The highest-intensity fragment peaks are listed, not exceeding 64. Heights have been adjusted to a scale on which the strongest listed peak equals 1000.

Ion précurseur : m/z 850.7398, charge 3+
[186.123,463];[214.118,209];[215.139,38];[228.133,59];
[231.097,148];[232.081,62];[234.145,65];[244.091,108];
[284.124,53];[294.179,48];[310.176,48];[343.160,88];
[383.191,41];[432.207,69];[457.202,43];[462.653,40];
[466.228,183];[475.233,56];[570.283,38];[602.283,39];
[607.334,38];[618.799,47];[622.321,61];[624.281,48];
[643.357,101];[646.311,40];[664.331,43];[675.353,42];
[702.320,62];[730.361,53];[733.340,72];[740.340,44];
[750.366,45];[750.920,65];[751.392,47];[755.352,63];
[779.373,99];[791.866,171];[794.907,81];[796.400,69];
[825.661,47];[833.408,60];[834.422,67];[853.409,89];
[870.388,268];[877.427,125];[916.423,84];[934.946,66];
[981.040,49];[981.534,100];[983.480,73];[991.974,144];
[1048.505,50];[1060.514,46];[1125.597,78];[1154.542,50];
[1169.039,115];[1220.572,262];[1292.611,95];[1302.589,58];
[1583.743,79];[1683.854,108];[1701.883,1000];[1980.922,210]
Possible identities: {"NVENINNGLYQAGEHFQGVD(cam)FK": 0.90}
Modifications: carbamidomethylation on D20 | Explained intensity: 32% | Bonds covered: 11 of 21 | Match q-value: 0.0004 | Residues whose order the peaks leave open: N1-V2, N6-L9, Y10-Q11, G13-F16, G18-V19, F21-K22
Fragment ions: a(2) (186.123), y(10) (1220.572), y(17) (1980.922), b(2) (214.118), y(3) (466.228), y(13)++ (791.866), y(20)++ (1169.039), b(3) (343.160), y(6)-NH3 (733.340), y(5) (622.321), y(2) (294.179), y(6) (750.366), b(4) (457.202), y(11)++ (646.311), y(10)-NH3++ (602.283), b(5) (570.283)

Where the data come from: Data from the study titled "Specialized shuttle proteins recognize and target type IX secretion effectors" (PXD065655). The sample derives from Flavobacterium johnsoniae. The sample: strain: CJ1827 (streptomycin-resistant derivative of ATCC 17061); material: cell lysate; medium: Casitone Yeast Extract (CYE); extract: anti-GFP co-immunoprecipitation after DSSO cross-linking. The proteins were cleaved with trypsin. Spectra from Q Exactive Plus. Where isotope peaks gave a fragment's charge, it was converted to its singly charged m/z.